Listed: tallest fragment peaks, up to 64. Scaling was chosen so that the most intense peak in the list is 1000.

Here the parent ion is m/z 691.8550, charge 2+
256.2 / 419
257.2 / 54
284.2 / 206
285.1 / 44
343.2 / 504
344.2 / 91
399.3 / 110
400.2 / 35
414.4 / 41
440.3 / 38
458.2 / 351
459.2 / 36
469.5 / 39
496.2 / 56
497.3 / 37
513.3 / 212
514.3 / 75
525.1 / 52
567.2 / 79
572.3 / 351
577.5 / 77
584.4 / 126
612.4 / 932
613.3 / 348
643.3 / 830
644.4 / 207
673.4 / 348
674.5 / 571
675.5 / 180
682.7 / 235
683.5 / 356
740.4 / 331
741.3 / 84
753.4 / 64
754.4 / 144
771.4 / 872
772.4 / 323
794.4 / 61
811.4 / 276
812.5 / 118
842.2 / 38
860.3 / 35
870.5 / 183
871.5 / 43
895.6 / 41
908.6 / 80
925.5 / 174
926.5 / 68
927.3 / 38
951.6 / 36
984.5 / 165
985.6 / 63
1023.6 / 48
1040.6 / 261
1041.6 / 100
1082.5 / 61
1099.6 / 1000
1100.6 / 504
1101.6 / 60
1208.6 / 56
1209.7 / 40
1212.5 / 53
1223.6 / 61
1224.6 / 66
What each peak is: 343.2: y3 +PAR, 458.2: y4 +D, 572.3: y5 +N, 643.3: y6 +A, 771.4: y7 +Q, 870.5: y8 +V, 984.5: y9 +N, 1099.6: y10 +D, 1212.5: y11 +L, 284.2: b2 +(cam)-LL, 399.3: b3 +D, 513.3: b4 +N, 612.4: b5 +V, 740.4: b6 +Q, 811.4: b7 +A, 925.5: b8 +N, 1040.6: b9 +D, 1208.6: b11 +PA, 440.3: y4-H2O, 753.4: y7-H2O, 754.4: y7-NH3, 1082.5: y10-NH3, 496.2: b4-NH3, 794.4: b7-NH3, 1023.6: b9-NH3, 256.2: a2, 584.4: a5, 682.7: precursor-H2O^2, 400.2: b3 M+1, 459.2: y4 M+1, 514.3: b4 M+1, 613.3: b5 M+1, 644.4: y6 M+1, 741.3: b6 M+1, 772.4: y7 M+1, 812.5: b7 M+1, 871.5: y8 M+1, 926.5: b8 M+1, 985.6: y9 M+1, 1041.6: b9 M+1, 1100.6: y10 M+1, 1209.7: b11 M+1
Leading candidate: (cam)-LLDNVQANDPAR
Chance of being right: 85%
Alternative assignments: another sequence or form (15%)
Mods: carbamidomethylation on the N-terminus
Formula: C57H95N19O21
Monoisotopic mass: 1381.6950 Da
Precursor mass error: +0.3 ppm
Backbone bonds with an ion: 10 of 11
Source protein: Transcription regulatory protein SNF12 (SNF12, P53628)

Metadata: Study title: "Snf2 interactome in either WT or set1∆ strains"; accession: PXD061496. Sample source (organism): Saccharomyces cerevisiae. Experimental condition: material: Snf2-GFP affinity purification; extract: GFP nanobody pull-down, in-gel trypsin digest. The sample was digested using trypsin. The instrument was Orbitrap Fusion. Expect fragment mass errors of up to 0.5 m/z.